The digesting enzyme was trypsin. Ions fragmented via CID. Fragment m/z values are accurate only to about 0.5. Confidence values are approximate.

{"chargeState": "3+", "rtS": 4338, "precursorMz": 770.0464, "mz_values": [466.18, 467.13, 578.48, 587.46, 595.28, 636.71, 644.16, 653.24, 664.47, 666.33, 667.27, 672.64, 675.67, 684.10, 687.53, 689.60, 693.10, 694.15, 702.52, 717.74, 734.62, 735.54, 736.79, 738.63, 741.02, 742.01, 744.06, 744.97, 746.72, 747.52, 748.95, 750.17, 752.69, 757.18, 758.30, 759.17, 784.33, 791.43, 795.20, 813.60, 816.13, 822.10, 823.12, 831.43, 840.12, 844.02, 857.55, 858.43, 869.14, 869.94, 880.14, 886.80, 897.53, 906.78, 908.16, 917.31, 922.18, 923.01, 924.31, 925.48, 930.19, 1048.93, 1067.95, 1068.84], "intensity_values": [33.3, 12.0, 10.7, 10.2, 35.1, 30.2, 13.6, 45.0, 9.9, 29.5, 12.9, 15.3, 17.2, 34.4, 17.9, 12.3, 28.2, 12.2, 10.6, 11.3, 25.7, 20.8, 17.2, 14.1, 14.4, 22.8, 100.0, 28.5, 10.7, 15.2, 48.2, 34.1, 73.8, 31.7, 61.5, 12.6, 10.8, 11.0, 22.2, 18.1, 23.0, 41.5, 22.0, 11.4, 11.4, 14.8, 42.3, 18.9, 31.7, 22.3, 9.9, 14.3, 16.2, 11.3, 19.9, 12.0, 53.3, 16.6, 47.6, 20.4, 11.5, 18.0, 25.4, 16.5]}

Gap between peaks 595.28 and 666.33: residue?
gap=71.05; residue=alanine (A); residue mass=71.04

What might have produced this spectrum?
LVSDINRAWESLEEAEYQR
Conf.: confident, 99%

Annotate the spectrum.
466.18 is y3 | 467.13 is y3 isotope | 595.28 is y4 | 636.71 is b11++ | 666.33 is y5 | 667.27 is y5 isotope | 693.10 is b12++ | 757.18 is b13++ | 795.20 is y6 | 822.10 is b14++ | 857.55 is b15++ | 922.18 is b16++ | 924.31 is y7 | 925.48 is y7 isotope

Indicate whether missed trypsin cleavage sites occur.
The chain stayed uncut after R7, which makes 1.

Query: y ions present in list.
y3, y4, y5, y6 and y7.

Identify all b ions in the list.
b11, b12, b13, b14, b15 and b16.

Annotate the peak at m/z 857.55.
m/z 857.55 is identified as b15++, representing the first 15 residues (LVSDINRAWESLEEA), charge 2+.